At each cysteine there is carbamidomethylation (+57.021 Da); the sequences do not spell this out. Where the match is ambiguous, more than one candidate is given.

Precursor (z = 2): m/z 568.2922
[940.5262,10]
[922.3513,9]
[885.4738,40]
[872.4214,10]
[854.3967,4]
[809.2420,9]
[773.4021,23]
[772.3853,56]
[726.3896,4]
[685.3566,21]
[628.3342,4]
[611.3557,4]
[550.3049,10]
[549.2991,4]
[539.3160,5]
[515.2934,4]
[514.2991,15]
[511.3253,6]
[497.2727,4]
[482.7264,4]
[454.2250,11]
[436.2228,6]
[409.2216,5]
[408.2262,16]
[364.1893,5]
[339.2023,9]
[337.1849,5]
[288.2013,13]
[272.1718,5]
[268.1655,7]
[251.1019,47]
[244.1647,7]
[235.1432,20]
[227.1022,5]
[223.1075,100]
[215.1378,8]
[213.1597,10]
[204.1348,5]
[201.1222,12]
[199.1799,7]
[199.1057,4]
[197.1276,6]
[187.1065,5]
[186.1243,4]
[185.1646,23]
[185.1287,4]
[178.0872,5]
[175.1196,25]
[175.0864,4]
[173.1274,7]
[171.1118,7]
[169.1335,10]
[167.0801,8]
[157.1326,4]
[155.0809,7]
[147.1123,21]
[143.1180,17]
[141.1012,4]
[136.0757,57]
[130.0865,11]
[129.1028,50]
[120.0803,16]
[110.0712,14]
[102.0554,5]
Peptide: SYLSGNPEIR 99%
Modifications: none; Elemental formula: C49H78N14O17; Calculated monoisotopic mass: 1134.5669 Da; Intensity explained: 50%; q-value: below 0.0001; Source protein: AP-4 complex subunit mu (AP4M, Q9SB50); Observed mass: 1134.570 Da
Peak assignments: y1 +R 175.12, y2 +I 288.20, y4 +PE 514.30, y5 +N 628.33, y6 +G 685.36, y7 +S 772.39, y8 +L 885.47, b2 +SY 251.10, b3 +L 364.19, y4-NH3 497.27, a2 223.11, int. LS-CO 173.13, int. PE-CO 199.11, int. LS 201.12, int. PE 227.10, int. NPEI 454.23, imm E 102.06, imm Y 136.08

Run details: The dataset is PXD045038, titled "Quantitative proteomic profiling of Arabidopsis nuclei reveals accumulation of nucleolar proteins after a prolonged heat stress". Sample origin: Arabidopsis thaliana. Sample conditions: strain: Col-0; material: seedling nuclei; time: 15-day-old seedlings; medium: MS medium with 1% sucrose; extract: nuclear protein extract. The protein sample was treated with trypsin for digestion. Data were collected on Q Exactive Plus.